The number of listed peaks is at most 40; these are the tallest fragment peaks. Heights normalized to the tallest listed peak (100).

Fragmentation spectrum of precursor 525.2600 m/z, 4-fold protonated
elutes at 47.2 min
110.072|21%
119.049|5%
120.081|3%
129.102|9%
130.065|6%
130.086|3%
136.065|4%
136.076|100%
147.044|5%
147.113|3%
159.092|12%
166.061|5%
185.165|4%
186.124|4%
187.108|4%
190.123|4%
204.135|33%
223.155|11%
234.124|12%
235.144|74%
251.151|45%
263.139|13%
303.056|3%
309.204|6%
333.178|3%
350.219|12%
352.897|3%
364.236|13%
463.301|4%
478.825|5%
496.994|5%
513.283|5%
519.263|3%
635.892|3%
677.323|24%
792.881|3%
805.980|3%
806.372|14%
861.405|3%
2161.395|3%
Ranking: {"YVIHLWDLNHEGTWEGK via the M+1 peak": "90%"}
Modifications: none | Chemical formula: C98H137N25O27 | Calculated monoisotopic mass: 2096.0116 Da | Share of listed intensity explained: 84% | From protein: E3 ubiquitin-protein ligase AMFR (AMFR, Q9UKV5) | Location: 237-253 | Organism: Homo sapiens | Measured neutral mass: 2097.011 Da (M+1 peak)
Assignments:
m/z 110.072: immonium H
m/z 129.102: y1-H2O+
m/z 130.086: y1-NH3+
m/z 136.076: immonium Y
m/z 147.113: y1+
m/z 159.092: immonium W
m/z 186.124: y2-H2O+
m/z 187.108: y2-NH3+
m/z 204.135: y2+
m/z 223.155: internal IH-CO
m/z 235.144: a2+
m/z 251.151: internal IH
m/z 263.139: b2+
m/z 333.178: y3+
m/z 350.219: internal VIH
m/z 364.236: internal IHL
m/z 463.301: internal VIHL
m/z 513.283: b4+
m/z 519.263: y4+
m/z 677.323: y6+
m/z 792.881: y13++
m/z 806.372: y7+
m/z 861.405: y14++

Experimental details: Material from Homo sapiens was analysed. Proteolytic enzyme: trypsin. The data were collected using HCD fragmentation.